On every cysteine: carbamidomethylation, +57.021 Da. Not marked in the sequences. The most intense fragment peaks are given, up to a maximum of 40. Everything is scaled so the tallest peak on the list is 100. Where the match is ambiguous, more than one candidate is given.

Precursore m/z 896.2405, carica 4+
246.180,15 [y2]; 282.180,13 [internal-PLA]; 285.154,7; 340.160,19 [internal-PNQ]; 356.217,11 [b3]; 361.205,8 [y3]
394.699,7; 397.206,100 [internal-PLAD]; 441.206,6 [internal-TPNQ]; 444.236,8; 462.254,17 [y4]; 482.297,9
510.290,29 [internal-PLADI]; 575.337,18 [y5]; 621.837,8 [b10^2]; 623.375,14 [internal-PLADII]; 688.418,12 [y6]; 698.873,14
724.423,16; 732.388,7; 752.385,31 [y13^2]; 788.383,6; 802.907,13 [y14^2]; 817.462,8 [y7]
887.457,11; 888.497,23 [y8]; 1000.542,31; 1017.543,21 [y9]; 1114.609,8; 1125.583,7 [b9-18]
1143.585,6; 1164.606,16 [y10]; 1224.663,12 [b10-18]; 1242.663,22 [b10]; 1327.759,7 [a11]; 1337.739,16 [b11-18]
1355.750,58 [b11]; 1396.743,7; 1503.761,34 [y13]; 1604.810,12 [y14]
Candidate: ELLPIYREEVIPLADIITPNQFEAEILTDVK (prob. 99%)
Theoretical neutral mass: 3580.9280 Da
Precursor error: +1.4 ppm
Matched intensity: 80%
Bond coverage: 14 of 30
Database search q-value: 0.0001

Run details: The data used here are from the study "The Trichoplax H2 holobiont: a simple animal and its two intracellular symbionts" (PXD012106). The biological source of the sample is Trichoplax sp. H2. The sample: material: whole animals. The protease here was trypsin. Instrument: Q Exactive (fragmentation by HCD).